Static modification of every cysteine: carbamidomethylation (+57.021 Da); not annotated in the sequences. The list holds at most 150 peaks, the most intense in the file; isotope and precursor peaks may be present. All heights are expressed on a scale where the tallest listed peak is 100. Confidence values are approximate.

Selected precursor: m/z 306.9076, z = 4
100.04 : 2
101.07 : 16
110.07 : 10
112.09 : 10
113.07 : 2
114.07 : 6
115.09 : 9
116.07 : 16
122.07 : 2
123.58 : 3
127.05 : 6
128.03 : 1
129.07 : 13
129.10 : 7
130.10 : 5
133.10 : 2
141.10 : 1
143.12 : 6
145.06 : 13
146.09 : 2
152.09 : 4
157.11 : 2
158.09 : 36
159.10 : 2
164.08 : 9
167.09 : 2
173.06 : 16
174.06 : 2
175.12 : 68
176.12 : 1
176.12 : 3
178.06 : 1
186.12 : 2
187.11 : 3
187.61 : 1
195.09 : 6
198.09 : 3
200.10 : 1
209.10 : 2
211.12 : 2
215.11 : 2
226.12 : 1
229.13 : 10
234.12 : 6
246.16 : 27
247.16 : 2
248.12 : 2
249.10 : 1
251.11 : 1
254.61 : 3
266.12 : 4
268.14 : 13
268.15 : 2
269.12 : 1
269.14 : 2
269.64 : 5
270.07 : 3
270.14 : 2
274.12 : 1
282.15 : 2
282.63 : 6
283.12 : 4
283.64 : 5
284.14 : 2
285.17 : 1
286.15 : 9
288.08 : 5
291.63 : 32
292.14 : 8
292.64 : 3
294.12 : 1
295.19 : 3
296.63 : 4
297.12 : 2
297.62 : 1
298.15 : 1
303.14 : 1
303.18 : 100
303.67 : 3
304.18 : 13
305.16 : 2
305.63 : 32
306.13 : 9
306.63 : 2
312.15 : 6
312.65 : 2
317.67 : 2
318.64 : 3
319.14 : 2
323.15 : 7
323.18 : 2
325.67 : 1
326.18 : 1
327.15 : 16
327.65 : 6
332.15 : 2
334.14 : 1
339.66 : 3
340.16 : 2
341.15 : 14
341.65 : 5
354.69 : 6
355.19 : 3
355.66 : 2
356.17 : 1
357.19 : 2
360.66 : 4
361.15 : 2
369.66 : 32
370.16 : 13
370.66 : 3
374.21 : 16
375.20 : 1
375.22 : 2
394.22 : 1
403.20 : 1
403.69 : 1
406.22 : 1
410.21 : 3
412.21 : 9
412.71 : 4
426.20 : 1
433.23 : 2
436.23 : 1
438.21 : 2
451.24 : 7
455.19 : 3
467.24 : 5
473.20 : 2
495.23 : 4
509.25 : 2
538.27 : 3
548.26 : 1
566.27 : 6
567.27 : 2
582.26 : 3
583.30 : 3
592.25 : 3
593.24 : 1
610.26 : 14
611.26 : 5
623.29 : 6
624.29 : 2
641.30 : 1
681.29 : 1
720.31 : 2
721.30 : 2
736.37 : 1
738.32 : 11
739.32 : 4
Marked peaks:
175.12	y1 +R
246.16	y2 +A
123.58	y2(2+)
303.18	y3 +G
152.09	y3(2+)
374.21	y4 +A
173.06	b2 +N(deam)G
288.08	b3 +D
473.20	b5 +KG
610.26	b6 +H
681.29	b7 +A
341.15	b7(2+)
738.32	b8 +G
369.66	b8(2+)
426.20	b9(2+) +L
157.11	y1-H2O
158.09	y1-NH3
229.13	y2-NH3
285.17	y3-H2O
286.15	y3-NH3
357.19	y4-NH3
270.07	b3-H2O
455.19	b5-H2O
592.25	b6-H2O
593.24	b6-NH3
296.63	b6-H2O(2+)
297.12	b6-NH3(2+)
332.15	b7-H2O(2+)
720.31	b8-H2O
360.66	b8-H2O(2+)
361.15	b8-NH3(2+)
145.06	a2
582.26	a6
101.07	AG-CO internal
129.07	AG internal
167.09	GH-CO internal
186.12	KG internal
195.09	GH internal
200.10	AGA internal
209.10	HA internal
266.12	GHA internal
323.15	GHAG internal
323.18	KGH internal
394.22	KGHA internal
438.21	DKGH internal
110.07	H immonium
112.09	R-NH3 immonium
159.10	y1-NH3 isotope
174.06	b2 isotope
176.12	y1 isotope
247.16	y2 isotope
297.62	b6-NH3(2+) isotope
304.18	y3 isotope
341.65	b7(2+) isotope
370.16	b8(2+) isotope
370.66	b8(2+) 2nd isotope
375.22	y4 isotope
611.26	b6 isotope
721.30	b8-H2O isotope
739.32	b8 isotope
Possible peptides:
  N(deam)GDKGHAGLAGAR - 98%
From protein: Collagen alpha-2(I) chain (COL1A2, P08123)
Measured neutral mass: 1223.601 Da

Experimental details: The sample was obtained from Homo sapiens. Sample details: material: Dupuytren's cord explant tissue; clinical group: Dupuytren's disease. The digestion used trypsin. The instrument in this experiment was Q Exactive.